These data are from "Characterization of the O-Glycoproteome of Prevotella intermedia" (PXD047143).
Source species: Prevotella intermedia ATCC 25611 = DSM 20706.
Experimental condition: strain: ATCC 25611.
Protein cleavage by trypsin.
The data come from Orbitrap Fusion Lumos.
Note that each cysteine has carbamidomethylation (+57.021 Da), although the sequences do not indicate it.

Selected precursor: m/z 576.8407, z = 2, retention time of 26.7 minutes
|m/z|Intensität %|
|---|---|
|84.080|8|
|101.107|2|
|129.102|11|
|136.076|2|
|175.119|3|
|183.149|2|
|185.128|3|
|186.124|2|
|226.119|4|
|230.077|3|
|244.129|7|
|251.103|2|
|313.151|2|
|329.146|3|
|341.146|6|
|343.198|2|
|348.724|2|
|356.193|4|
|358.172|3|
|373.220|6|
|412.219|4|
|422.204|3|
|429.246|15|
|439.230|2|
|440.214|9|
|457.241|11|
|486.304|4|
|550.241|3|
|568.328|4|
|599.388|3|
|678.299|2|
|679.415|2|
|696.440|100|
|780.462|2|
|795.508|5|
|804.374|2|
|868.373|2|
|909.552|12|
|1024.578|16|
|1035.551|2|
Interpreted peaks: y1 +R (175.119), y3 +PT (373.220), y4 +L (486.304), y5 +I (599.388), y6 +P (696.440), y6 2+ (348.724), y7 +V (795.508), y8 +N (909.552), y9 +D (1024.578), b2 +KD (244.129), b3 +N (358.172), b4 +V (457.241), b7 +PIL (780.462), y3-NH3 (356.193), y6-NH3 (679.415), b2-H2O (226.119), b3-NH3 (341.146), b4-H2O (439.230), b4-NH3 (440.214), a1 (101.107), a4 (429.246), p-NH3 2+ (568.328), internal-DN (230.077), internal-DNV (329.146), immonium K-NH3 (84.080)
Call: KDNVPILPTR, probability 99%
Theoretical neutral mass: 1151.6663 Da
Bonds covered: 8 of 9
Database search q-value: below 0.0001